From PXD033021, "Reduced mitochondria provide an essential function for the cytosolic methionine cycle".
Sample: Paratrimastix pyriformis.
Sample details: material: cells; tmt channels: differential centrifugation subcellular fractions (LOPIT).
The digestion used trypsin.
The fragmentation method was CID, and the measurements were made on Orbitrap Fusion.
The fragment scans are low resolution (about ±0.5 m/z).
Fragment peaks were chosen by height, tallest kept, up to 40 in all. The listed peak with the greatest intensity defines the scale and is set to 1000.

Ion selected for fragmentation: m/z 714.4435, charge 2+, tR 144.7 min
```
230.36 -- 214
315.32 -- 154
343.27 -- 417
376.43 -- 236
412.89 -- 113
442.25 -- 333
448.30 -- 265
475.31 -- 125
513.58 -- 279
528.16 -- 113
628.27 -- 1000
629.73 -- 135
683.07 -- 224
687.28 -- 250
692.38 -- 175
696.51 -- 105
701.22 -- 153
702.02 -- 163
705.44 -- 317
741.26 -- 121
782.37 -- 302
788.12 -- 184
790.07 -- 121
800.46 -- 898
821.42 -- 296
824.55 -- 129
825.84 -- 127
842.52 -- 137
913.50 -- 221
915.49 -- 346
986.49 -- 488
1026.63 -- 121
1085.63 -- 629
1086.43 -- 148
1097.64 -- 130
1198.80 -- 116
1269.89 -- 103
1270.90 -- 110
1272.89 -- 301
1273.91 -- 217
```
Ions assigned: {"y7": 687.28, "y8 +L": 800.46, "y9 +D": 915.49, "y10 +A": 986.49, "y11 +V": 1085.63, "b1 +(tmt)-L": 343.27, "b2 +V": 442.25, "b4 +AD": 628.27, "b6 +LT": 842.52, "b7 +A": 913.50, "b8 +L": 1026.63, "b9 +A": 1097.64, "b6-H2O": 824.55, "a1": 315.32, "p-H2O++": 705.44, "y11 isotope": 1086.43}
Top candidate: (tmt)-LVADLTALAVGR
Confidence: almost certain, 99%
Modified residues: a TMT 6/10/11-plex tag on the N-terminus | Elemental formula: C61[13C]4H115N16[15N]O18 | Mass error: +1.0 ppm | Matched intensity: 57% | Bond coverage: 9 of 11 | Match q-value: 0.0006 | Source protein: Condensin-2 complex subunit H2 (PAPYR_10962, A0ABQ8U6N2) | Protein positions: 287-298 | Neutral mass: 1426.872 Da | Residues whose order the peaks leave open: V10-R12